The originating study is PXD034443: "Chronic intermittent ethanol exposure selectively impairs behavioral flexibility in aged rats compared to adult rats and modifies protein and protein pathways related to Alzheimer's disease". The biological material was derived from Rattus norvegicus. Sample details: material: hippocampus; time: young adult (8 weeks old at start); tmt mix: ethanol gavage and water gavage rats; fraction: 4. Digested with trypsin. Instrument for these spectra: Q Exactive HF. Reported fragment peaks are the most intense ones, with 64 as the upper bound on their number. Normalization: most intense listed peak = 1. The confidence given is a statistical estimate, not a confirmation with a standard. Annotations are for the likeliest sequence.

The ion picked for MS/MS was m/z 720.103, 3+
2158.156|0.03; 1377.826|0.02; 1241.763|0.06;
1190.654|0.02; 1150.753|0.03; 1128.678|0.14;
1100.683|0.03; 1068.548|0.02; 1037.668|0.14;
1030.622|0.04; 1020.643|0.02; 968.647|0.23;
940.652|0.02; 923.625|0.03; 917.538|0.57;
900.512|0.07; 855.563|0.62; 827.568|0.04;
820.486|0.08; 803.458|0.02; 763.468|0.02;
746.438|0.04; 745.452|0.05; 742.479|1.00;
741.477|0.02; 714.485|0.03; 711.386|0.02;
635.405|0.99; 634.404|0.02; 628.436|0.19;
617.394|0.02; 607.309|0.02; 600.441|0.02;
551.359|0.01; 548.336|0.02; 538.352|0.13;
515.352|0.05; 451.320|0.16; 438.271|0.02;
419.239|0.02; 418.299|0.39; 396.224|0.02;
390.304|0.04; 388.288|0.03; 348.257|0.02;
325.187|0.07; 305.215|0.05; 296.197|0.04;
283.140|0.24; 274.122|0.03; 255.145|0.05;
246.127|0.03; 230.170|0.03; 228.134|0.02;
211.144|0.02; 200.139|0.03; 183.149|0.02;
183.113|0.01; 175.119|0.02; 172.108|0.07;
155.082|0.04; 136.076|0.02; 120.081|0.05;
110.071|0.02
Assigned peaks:
451.320  y1 +K[TMTpro]
538.352  y2 +S
635.405  y3 +P
763.468  y4 +Q
820.486  y5 +G
917.538  y6 +P
1030.622  y7 +L
1190.654  y8 +C[Carbamidomethyl]
418.299  b1 +[TMTpro]-L
515.352  b2 +P
628.436  b3 +L
742.479  b4 +N
855.563  b5 +L
968.647  b6 +I
1128.678  b7 +C[Carbamidomethyl]
1241.763  b8 +L
617.394  y3-H2O
745.452  y4-H2O
746.438  y4-NH3
803.458  y5-NH3
900.512  y6-NH3
1377.826  b10-H2O
390.304  a1
600.441  a3
714.485  a4
827.568  a5
940.652  a6
1100.683  a7
155.082  int PG
183.149  int PL-CO
200.139  int LN-CO
211.144  int PL
228.134  int LN
246.127  int IC[Carbamidomethyl]-CO
274.122  int IC[Carbamidomethyl]
283.140  int PGQ
325.187  int PLN
396.224  int LPGQ
438.271  int PLNL
551.359  int PLNLI
711.386  int PLNLIC[Carbamidomethyl]
305.215  intact tag
Possible peptides:
1. [TMTpro]-LPLNLIC[Carbamidomethyl]LPGQPSK[TMTpro]	99%
Molecular formula: C86[13C]14H170N20[15N]4O25S; Theoretical neutral mass: 2157.2841 Da; Bonds covered: 13 of 13; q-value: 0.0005; Taxon: Rattus norvegicus; Residues the ladder does not order: none